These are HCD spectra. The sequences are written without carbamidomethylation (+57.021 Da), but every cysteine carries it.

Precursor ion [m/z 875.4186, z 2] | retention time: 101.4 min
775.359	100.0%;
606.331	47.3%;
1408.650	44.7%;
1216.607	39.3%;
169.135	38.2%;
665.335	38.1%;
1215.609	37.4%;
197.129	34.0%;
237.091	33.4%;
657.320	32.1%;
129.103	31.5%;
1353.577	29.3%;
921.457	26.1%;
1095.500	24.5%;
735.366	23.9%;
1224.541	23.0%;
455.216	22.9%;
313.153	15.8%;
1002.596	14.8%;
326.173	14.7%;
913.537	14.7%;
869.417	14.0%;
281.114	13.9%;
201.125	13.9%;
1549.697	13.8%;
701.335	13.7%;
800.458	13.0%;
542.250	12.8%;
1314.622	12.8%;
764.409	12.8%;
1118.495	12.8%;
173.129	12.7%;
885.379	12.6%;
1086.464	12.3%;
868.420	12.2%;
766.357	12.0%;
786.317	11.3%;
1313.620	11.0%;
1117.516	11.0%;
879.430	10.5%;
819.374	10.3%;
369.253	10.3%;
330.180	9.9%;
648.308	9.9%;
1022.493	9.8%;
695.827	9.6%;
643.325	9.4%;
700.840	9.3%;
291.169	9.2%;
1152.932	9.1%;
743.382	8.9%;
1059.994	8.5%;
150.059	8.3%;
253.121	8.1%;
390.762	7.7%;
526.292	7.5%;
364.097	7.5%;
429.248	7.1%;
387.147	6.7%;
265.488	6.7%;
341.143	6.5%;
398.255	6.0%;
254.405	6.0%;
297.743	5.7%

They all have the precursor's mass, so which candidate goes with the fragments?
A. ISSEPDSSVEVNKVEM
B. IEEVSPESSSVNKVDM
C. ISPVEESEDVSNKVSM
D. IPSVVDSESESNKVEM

ISPVEESEDVSNKVSM, option C.

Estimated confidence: 99%
Identified fragments:
| m/z | ion |
|---|---|
| 150.059 | y1 |
| 173.129 | a2 |
| 201.125 | b2 |
| 237.091 | y2 |
| 326.173 | int(PVE) |
| 330.180 | int(SNK) |
| 429.248 | int(VSNK) |
| 455.216 | int(PVEE) |
| 526.292 | b5 |
| 542.250 | int(PVEES) |
| 648.308 | y6-17 |
| 665.335 | y6 |
| 764.409 | y7 |
| 766.357 | y14-18^2+ |
| 775.359 | y14^2+ |
| 879.430 | y8 |
| 1095.500 | y10 |
| 1224.541 | y11 |
| 1353.577 | y12 |
| 1549.697 | y14 |